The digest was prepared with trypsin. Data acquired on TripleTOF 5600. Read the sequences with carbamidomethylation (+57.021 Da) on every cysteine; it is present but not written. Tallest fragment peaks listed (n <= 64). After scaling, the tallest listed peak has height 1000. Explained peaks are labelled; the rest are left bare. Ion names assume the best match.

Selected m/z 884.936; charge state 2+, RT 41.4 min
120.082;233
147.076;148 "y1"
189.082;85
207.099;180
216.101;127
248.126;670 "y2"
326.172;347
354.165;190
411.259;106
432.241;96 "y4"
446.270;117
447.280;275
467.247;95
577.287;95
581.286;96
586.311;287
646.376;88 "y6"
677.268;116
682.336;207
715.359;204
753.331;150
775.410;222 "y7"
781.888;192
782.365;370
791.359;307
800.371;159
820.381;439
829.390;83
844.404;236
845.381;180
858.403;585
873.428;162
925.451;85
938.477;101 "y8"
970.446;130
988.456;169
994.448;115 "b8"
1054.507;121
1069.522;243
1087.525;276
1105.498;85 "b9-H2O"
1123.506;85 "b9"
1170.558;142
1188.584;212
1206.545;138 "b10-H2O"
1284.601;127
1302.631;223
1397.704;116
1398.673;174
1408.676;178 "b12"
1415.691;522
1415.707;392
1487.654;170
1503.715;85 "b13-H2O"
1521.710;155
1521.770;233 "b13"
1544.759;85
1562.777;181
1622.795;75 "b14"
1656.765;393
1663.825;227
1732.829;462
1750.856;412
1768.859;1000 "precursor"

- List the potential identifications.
  LDTLCDLYETLAITQ, probability 99%

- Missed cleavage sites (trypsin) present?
  None.